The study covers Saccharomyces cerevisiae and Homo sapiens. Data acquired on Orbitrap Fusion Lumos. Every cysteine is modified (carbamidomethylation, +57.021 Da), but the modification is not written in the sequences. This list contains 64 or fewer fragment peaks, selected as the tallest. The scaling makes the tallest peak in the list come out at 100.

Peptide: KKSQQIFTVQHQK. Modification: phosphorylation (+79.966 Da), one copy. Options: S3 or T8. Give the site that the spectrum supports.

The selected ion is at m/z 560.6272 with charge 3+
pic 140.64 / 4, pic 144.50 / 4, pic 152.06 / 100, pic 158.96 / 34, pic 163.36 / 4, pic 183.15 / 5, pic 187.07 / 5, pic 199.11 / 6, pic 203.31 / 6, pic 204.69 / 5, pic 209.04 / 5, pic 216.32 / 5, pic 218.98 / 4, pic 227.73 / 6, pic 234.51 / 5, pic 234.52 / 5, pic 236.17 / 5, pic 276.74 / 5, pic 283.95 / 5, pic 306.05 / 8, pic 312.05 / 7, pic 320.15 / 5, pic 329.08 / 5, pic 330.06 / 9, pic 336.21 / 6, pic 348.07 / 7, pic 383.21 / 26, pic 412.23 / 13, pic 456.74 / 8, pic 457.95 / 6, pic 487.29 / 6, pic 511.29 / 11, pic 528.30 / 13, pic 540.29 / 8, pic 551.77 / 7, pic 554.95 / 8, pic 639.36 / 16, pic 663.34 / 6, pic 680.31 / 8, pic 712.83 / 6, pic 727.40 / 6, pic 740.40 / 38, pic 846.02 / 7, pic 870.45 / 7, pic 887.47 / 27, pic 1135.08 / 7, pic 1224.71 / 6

The signal assigned to b5 at 680.31, y6 at 740.40 and y7 at 887.47 is compatible with S3 and not with T8. The site is S3, that is, KKS[Phospho]QQIFTVQHQK.

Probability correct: 99%
Identified fragments: y3 at 412.23, y4 at 540.29, prec-17^3 at 554.95, y5 at 639.36, b5 at 680.31, y12-98^2 at 727.40, y6 at 740.40, y7-17 at 870.45, y7 at 887.47